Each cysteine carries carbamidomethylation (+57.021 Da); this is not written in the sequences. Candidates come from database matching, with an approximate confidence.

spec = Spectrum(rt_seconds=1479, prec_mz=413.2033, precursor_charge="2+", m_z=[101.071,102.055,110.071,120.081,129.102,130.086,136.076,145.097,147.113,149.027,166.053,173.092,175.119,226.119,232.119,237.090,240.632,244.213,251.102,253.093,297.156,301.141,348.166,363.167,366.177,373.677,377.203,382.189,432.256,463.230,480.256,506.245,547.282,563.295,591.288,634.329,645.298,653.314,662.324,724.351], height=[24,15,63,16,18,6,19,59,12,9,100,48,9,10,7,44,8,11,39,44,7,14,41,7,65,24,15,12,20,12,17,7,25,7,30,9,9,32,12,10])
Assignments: [(147.113, "y(1) +K"), (377.203, "y(3) +TE"), (506.245, "y(4) +E"), (653.314, "y(5) +F"), (724.351, "y(6) +A"), (173.092, "b(2) +TA"), (129.102, "y(1)-H2O"), (130.086, "y(1)-NH3"), (145.097, "a(2)"), (102.055, "immonium E"), (120.081, "immonium F")]
ID: TAFETEK
Confidence: confident
Alternatives: -
Modified residues: none | Precursor error: +0.5 ppm | Matched intensity: 26% | Bonds covered: 5 of 6 | From protein: DNA double-strand break repair Rad50 ATPase (EHI_022130, C4MAT9) | Species: Entamoeba histolytica | Observed mass: 824.392 Da | Residues whose order the peaks leave open: T5-E6

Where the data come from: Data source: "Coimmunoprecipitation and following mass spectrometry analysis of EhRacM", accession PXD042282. The biological material was derived from Entamoeba histolytica HM-1:IMSS. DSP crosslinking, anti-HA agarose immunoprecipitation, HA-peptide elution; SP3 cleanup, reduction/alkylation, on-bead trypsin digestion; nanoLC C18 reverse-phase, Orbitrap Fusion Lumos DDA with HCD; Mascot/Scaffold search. The sample: strain: HM-1:IMSS; material: trophozoites; genotype: HA-EhRacM overexpression; treatment: DSP crosslinking; medium: BIS medium; extract: anti-HA co-immunoprecipitation eluate. Proteins were proteolysed with trypsin. Acquired on Orbitrap Fusion Lumos.